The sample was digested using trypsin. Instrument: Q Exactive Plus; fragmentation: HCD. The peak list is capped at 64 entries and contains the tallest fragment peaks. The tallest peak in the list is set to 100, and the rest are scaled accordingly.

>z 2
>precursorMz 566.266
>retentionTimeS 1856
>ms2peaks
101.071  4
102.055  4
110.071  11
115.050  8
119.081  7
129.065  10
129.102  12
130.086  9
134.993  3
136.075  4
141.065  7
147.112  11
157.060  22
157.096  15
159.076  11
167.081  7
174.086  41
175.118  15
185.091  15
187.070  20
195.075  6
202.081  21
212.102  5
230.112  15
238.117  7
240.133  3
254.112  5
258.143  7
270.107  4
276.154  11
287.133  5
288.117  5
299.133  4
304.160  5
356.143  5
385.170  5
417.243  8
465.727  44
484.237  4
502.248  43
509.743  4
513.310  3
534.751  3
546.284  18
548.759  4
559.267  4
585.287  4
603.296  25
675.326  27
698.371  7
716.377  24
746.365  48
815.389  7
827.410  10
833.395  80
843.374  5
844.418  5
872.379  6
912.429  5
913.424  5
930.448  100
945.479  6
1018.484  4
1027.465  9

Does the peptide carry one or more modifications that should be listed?
None.

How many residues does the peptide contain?
Residues: 10.

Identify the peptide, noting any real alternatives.
#1 NSPSAEEIER: 99%

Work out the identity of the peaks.
ion	m/z
imm(E)	102.055
SA-H2O internal	141.065
SP-CO internal	157.096
SA internal	159.076
SP-H2O internal	167.081
a2	174.086
y1	175.118
SP internal	185.091
b2	202.081
SAE-H2O internal	270.107
y2-NH3	287.133
SAE internal	288.117
b3	299.133
y2	304.160
PSAE internal	385.170
y3	417.243
y8 2+	465.727
y4	546.284
y5	675.326
y6	746.365
y7-H2O	815.389
y7	833.395
y8-H2O	912.429
y8-NH3	913.424
y8	930.448

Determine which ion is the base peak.
Peak at m/z 930.448, assigned y8: the last 8 residues (PSAEEIER), charge 1+.

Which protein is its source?
protein-N(pi)-phosphohistidine--D-fructose phosphotransferase (VC_1826, Q9KR21), residues 207 to 216.

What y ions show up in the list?
y1, y2, y3, y4, y5, y6, y7 and y8.